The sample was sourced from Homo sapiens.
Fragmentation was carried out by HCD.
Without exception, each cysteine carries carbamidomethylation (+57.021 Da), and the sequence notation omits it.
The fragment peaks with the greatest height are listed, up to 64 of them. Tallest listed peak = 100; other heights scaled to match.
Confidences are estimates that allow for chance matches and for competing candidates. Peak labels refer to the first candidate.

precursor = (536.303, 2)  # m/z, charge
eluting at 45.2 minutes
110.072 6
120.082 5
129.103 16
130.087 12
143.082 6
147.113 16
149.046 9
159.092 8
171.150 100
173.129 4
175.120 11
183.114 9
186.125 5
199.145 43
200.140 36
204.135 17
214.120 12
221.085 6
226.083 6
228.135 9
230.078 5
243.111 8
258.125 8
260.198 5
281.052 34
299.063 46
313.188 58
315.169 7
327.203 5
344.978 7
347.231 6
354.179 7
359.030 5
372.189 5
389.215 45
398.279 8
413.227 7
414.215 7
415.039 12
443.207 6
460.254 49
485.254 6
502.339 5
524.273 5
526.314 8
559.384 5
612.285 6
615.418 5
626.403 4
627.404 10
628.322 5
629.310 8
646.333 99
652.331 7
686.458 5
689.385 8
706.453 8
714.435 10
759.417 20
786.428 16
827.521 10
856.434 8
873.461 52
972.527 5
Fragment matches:
- y1 +K, 147.113
- y2 +G, 204.135
- y4 +GQ, 389.215
- y5 +A, 460.254
- y6 +W, 646.333
- y7 +I, 759.417
- y8 +N, 873.461
- y9 +V, 972.527
- b2 +VV, 199.145
- b3 +N, 313.188
- y1-H2O, 129.103
- y1-NH3, 130.087
- y2-H2O, 186.125
- y3-NH3, 315.169
- y4-NH3, 372.189
- y6-NH3, 629.310
- y8-NH3, 856.434
- a2, 171.150
- internal-NI-CO, 200.140
- internal-VN, 214.120
- internal-NI, 228.135
- internal-GQG, 243.111
- internal-WA, 258.125
- internal-VNI, 327.203
- internal-NIW, 414.215
- internal-WAGQ, 443.207
- internal-NIWA, 485.254
- immonium W, 159.092
Proposed peptide: VVNIWAGQGK - very high, 99%
PTMs: none; Molecular formula: C49H78N14O13; Matched intensity: 68%; Bond coverage: 8 of 9; Taxon: Homo sapiens; Residues whose order the peaks leave open: G7-Q8